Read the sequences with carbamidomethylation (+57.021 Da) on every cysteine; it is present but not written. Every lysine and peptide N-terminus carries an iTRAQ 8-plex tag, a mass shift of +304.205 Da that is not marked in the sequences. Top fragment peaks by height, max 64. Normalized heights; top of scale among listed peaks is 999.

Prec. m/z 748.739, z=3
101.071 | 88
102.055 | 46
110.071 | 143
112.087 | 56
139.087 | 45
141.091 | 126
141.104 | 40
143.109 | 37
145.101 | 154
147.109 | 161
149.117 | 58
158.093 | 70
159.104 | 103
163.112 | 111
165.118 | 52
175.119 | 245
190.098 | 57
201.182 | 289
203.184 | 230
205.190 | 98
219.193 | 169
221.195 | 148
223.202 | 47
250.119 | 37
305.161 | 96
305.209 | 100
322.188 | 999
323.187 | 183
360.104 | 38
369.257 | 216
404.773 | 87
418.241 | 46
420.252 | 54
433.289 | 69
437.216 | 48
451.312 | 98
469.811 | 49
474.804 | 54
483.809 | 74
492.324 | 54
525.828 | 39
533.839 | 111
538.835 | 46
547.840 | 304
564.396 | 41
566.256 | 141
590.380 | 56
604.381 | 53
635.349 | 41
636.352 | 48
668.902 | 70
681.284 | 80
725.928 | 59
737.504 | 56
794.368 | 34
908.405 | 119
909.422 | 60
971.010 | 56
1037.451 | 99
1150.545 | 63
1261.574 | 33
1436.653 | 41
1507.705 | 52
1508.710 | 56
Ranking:
  KAGTQIENIDEDFR: confident
Modified residues: only the fixed ones | Molecular formula: C83[13C]14H158N26[15N]2O32 | Monoisotopic mass: 2243.2007 Da | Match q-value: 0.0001
Annotated peaks:
175.119	y1
322.188	y2
437.216	y3
566.256	y4
681.284	y5
794.368	y6
908.405	y7
1037.451	y8
1150.545	y9
1436.653	y12
1507.705	y13
737.504	b1
369.257	b1^2
404.773	b2^2
433.289	b3^2
483.809	b4^2
547.840	b5^2
604.381	b6^2
668.902	b7^2
725.928	b8^2
158.093	y1-17
305.161	y2-17
1261.574	y10-17
474.804	b4-18^2
538.835	b5-18^2
360.104	int. DED
101.071	imm Q
102.055	imm E
112.087	imm R-17
1508.710	y13 isotope

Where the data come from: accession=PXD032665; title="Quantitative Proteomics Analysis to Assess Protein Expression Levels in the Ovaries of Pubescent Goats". The sample was sourced from Capra hircus. Experimental condition: strain: Anhui white goat; material: ovary; itraq mix: prepubertal and pubertal ovaries. Enzymatic digestion was performed using trypsin. The experiment used Q Exactive HF as its mass spectrometer.